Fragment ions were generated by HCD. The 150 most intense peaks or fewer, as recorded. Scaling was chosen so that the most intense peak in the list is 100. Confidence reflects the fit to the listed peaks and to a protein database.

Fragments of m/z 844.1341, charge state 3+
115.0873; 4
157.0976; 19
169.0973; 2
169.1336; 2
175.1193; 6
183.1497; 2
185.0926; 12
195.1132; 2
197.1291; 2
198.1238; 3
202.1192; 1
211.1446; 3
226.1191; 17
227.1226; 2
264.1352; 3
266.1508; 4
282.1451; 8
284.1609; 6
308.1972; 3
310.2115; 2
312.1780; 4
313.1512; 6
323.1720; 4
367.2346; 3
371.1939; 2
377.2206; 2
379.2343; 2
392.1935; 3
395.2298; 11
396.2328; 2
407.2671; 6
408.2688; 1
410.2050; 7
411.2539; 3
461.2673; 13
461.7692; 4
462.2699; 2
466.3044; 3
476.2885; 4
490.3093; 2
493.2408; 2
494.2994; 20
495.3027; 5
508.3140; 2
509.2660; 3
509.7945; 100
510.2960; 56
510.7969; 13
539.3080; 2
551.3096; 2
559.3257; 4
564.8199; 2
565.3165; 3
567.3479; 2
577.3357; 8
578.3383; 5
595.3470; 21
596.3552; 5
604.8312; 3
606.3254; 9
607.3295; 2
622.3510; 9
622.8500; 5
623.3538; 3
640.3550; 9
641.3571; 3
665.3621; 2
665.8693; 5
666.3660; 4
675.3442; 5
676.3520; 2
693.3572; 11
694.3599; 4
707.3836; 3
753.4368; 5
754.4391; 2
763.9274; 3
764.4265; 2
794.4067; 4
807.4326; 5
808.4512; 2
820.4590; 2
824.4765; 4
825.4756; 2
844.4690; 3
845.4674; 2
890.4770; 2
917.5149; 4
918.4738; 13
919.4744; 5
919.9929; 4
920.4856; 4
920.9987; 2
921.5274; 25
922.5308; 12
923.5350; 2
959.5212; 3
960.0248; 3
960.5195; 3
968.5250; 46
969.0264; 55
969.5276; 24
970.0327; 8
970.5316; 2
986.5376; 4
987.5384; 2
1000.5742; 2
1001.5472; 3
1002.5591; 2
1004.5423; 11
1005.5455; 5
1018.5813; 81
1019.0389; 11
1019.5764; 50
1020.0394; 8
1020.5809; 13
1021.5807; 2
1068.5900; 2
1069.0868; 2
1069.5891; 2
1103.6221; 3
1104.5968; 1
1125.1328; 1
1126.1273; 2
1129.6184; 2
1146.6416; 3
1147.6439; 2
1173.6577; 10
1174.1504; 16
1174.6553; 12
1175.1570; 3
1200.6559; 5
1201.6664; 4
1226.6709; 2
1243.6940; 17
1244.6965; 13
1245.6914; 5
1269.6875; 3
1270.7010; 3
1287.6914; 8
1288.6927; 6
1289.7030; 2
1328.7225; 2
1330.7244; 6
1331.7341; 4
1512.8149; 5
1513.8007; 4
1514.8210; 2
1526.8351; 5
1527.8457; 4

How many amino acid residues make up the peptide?
It contains 24 residues.

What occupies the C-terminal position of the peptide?
Arginine (R)

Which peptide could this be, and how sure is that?
* SPPLVTPPQSPVSPQPPAITQVHR - 99%

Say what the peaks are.
a2 = 157.10, int. PA = 169.10, int. PV-CO = 169.13, y1 = 175.12, int. PL-CO = 183.15, b2 = 185.09, int. PP = 195.11, int. PV = 197.13, int. PQ-CO = 198.12, int. PL = 211.14, int. PQ = 226.12, int. PQ 13C = 227.12, b3-H2O = 264.14, int. PPA = 266.15, b3 = 282.15, int. SPV = 284.16, int. PPL = 308.20, int. PLV = 310.21, y2 = 312.18, int. PQS = 313.15, int. PPQ = 323.17, a4 = 367.23, int. SPVS = 371.19, y6++ = 377.22, int. PPAI = 379.23, b4 = 395.23, b4 13C = 396.23, int. PPLV = 407.27, int. PPLV 13C = 408.27, int. PPQS = 410.21, y8++ = 461.27, y8++ 13C = 461.77, y8++ 13C2 = 462.27, a5 = 466.30, b5-H2O = 476.29, b5 = 494.30, b5 13C = 495.30, int. PPLVT = 508.31, y9++ = 509.79, y9++ 13C = 510.30, y9++ 13C2 = 510.80, y4 = 539.31, y10-H2O++ = 564.82, y10-NH3++ = 565.32, a6 = 567.35, b6-H2O = 577.34, b6-H2O 13C = 578.34, b6 = 595.35, b6 13C = 596.36, int. PPQSPV = 606.33, int. PPQSPV 13C = 607.33, y11++ = 622.35, y11++ 13C = 622.85, y11++ 13C2 = 623.35, y5 = 640.36, y5 13C = 641.36, y12++ = 665.87, y12++ 13C = 666.37, y6 = 753.44, y6 13C = 754.44, y14++ = 763.93, y14++ 13C = 764.43, y7 = 824.48, y7 13C = 825.48, b9 = 917.51, y17++ = 919.99, y8 = 921.53, y8 13C = 922.53, y8 13C2 = 923.54, y18-H2O++ = 959.52, y18-H2O++ 13C = 960.02, y18-H2O++ 13C2 = 960.52, y18++ = 968.53, y18++ 13C = 969.03, y18++ 13C2 = 969.53, y18++ 13C3 = 970.03, b10-H2O = 986.54, b10-H2O 13C = 987.54, y9-H2O = 1000.57, y9-NH3 = 1001.55, y9-NH3 13C = 1002.56, b10 = 1004.54, b10 13C = 1005.55, y9 = 1018.58, y19++ = 1019.04, y9 13C = 1019.58, y9 13C2 = 1020.58, y9 13C3 = 1021.58, y20++ = 1068.59, y20++ 13C = 1069.09, y20++ 13C2 = 1069.59, y21++ = 1125.13, y10-NH3 = 1129.62, y10 = 1146.64, y10 13C = 1147.64, y22++ = 1173.66, y22++ 13C = 1174.15, y22++ 13C2 = 1174.66, y22++ 13C3 = 1175.16, b12 = 1200.66, b12 13C = 1201.67, y11-NH3 = 1226.67, y11 = 1243.69, y11 13C = 1244.70, y11 13C2 = 1245.69, b13-H2O = 1269.69, b13-H2O 13C = 1270.70, b13 = 1287.69, b13 13C = 1288.69, b13 13C2 = 1289.70, y12 = 1330.72, y12 13C = 1331.73, b15 = 1512.81, y14 = 1526.84, y14 13C = 1527.85

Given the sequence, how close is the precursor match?
The calculated m/z comes out at 844.1307, for an error of +4.0 ppm.

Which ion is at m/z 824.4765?
m/z 824.4765 is assigned as y7, that is, the last 7 residues (AITQVHR), charge 1+.

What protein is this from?
Smoothelin-like protein 2 (SMTNL2, Q2TAL5), residues 269 to 292.